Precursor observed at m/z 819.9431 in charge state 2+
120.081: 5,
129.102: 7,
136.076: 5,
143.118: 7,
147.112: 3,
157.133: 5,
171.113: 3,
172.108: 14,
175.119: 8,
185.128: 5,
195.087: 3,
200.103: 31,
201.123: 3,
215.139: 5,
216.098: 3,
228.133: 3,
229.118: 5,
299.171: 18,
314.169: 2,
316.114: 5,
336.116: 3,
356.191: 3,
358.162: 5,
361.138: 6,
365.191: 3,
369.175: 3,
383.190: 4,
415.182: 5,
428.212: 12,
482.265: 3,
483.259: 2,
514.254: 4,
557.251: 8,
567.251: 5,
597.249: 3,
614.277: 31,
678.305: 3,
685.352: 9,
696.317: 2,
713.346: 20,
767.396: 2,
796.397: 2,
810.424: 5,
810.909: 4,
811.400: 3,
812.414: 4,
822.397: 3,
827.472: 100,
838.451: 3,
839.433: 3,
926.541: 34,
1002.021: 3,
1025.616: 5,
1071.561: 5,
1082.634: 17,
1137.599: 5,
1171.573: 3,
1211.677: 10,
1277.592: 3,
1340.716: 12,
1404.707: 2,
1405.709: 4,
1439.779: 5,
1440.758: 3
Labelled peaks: int. AV-CO = 143.12 | int. AL-CO = 157.13 | int. AV = 171.11 | a2 = 172.11 | y1 = 175.12 | int. AL = 185.13 | b2 = 200.10 | int. VE-CO = 201.12 | int. GGT = 216.10 | int. VE = 229.12 | b3 = 299.17 | int. EEG = 316.11 | int. VEE = 358.16 | int. VEEG = 415.18 | b4 = 428.21 | b5 = 557.25 | b6 = 614.28 | a7 = 685.35 | b7 = 713.35 | b8 = 812.41 | y9 = 827.47 | y10 = 926.54 | y11 = 1025.62 | y12 = 1082.63 | y13 = 1211.68 | y14 = 1340.72 | y15 = 1439.78
Peptide: (+57.02)-AAVEEGVVPGGGTALVR
Assignment confidence: 70%
Also possible: another sequence or form 30%
Precursor neutral mass: 1637.872 Da

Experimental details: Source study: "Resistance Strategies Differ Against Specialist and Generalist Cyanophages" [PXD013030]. Conditions of this sample: organism: Synechococcus; treatment: cyanophage infection. Enzyme used for proteolysis: trypsin. Which instrument and fragmentation? Q Exactive and HCD.